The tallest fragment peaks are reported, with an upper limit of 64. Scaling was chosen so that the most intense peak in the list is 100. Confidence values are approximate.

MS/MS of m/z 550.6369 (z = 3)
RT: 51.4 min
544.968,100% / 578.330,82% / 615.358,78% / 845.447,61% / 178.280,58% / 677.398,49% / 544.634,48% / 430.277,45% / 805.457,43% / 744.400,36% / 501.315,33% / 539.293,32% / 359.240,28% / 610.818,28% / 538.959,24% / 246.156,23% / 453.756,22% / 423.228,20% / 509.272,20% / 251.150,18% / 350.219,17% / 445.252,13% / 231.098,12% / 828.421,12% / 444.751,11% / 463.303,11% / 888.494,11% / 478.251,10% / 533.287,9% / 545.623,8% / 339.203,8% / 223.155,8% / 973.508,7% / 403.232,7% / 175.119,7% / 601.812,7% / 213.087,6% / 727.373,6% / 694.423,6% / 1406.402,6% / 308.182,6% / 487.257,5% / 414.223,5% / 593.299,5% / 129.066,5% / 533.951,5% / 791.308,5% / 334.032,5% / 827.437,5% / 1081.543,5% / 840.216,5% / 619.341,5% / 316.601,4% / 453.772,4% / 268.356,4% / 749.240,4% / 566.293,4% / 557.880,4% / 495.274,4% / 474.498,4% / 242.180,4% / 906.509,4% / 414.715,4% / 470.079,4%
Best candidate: HLVLDVQTENAAIAR
Est. probability: 99%
Mods: none; Elemental formula: C71H120N22O23; Monoisotopic mass: 1648.8897 Da; Precursor error: -0.5 ppm; Matched intensity: 72%; Cleavages seen: 13 of 14; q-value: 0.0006; Neutral mass: 1648.889 Da; Order not fixed by the main ion series: H1-L2
Peak identities:
- 175.119: y(1)
- 213.087: internal TE-H2O
- 223.155: a(2)
- 231.098: internal TE
- 246.156: y(2)
- 251.150: b(2)
- 308.182: y(6)^2
- 339.203: b(6)^2
- 350.219: b(3)
- 359.240: y(3)
- 403.232: b(7)^2
- 414.223: y(8)-H2O^2
- 414.715: y(8)-NH3^2
- 423.228: y(8)^2
- 430.277: y(4)
- 444.751: b(8)-H2O^2
- 445.252: b(8)-H2O^2 M+1
- 453.756: b(8)^2
- 463.303: b(4)
- 478.251: y(9)-H2O^2
- 487.257: y(9)^2
- 501.315: y(5)
- 509.272: b(9)-H2O^2
- 544.634: precursor-H2O^3
- 566.293: b(10)-H2O^2
- 578.330: b(5)
- 601.812: b(11)-H2O^2
- 610.818: b(11)^2
- 615.358: y(6)
- 677.398: b(6)
- 727.373: y(7)-NH3
- 744.400: y(7)
- 805.457: b(7)
- 827.437: y(8)-H2O
- 828.421: y(8)-NH3
- 845.447: y(8)
- 888.494: b(8)-H2O
- 906.509: b(8)
- 973.508: y(9)

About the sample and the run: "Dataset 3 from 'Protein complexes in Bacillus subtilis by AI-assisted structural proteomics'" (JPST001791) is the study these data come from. The material is from Bacillus subtilis subsp. subtilis str. 168. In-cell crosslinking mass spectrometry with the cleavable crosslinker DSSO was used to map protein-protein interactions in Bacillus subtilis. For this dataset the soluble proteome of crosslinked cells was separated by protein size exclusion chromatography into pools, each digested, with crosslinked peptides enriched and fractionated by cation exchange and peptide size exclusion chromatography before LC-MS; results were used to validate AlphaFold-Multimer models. Experimental condition: strain: 168; material: cells, soluble proteome; treatment: in-cell crosslinking with DSSO; extract: crosslinked peptides enriched by cation exchange and size exclusion chromatography. The digest was prepared with trypsin. Spectrometer: Orbitrap Fusion Lumos.